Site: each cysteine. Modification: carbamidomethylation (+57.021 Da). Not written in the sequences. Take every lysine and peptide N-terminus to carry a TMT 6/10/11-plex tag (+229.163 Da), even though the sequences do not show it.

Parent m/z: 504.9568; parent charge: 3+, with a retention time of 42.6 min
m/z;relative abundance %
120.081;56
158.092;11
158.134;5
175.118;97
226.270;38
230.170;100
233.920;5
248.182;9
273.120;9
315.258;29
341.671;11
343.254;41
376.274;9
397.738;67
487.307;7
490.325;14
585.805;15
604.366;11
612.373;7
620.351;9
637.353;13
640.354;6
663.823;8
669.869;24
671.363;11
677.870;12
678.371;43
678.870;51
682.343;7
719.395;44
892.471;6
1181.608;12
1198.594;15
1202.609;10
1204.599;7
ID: IFNDFKDR
Match probability: 99%
Chemical formula: C64[13C]8H111N15[15N]2O18
Calculated mass: 1511.8502 Da
Error: -1.1 ppm
Matched intensity: 65%
Bonds covered: 6 of 7
Neutral mass: 1511.849 Da
Residues whose order the peaks leave open: F5-K6
Peak annotations: {"immonium F": 120.081, "y1-NH3": 158.092, "y1": 175.118, "intact tag": 230.170, "y2-NH3": 273.120, "a1": 315.258, "b1": 343.254, "y4^2+": 397.738, "b2": 490.325, "y7^2+": 585.805, "b3": 604.366, "b6^2+": 612.373, "b7^2+": 669.869, "b4": 719.395, "y5-NH3": 892.471}

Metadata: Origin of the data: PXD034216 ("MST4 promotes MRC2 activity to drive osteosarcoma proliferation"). Origin (species): Homo sapiens. Digestion of the proteins employed trypsin. For these measurements the instrument was Orbitrap Fusion and fragmentation was done by HCD.